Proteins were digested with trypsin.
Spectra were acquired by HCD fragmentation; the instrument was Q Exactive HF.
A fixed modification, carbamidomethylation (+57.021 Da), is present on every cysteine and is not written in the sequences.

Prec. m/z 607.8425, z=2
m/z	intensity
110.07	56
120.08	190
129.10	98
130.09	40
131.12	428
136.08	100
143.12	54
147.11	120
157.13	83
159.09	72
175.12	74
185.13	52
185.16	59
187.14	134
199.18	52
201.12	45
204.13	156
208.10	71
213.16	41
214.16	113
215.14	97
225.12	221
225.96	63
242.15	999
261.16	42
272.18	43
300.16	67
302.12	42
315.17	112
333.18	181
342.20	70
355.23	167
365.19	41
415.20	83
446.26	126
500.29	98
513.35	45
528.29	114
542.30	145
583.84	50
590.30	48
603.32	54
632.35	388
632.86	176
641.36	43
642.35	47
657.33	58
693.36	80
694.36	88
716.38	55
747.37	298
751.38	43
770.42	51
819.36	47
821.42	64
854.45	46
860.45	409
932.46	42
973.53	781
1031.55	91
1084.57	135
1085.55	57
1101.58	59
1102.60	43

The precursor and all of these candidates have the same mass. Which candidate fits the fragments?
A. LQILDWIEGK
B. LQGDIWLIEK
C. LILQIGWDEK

Answer: A, LQILDWIEGK.

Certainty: near certain
Interpreted peaks: 242.15 [b2], 973.53 [y8], 860.45 [y7], 632.35 [y5], 747.37 [y6], 225.12 [b2-NH3], 333.18 [y3], 355.23 [b3], 204.13 [y2], 542.30 [y9-H2O^2], 1084.57 [y9-NH3], 446.26 [y4], 147.11 [y1], 528.29 [internal ILDW], 214.16 [a2], 315.17 [y3-H2O], 129.10 [y1-H2O], 415.20 [internal LDW], 159.09 [imm. W], 342.20 [internal ILD], 300.16 [internal IEG], 1101.58 [y9], 365.19 [y6-H2O^2], 130.09 [y1-NH3]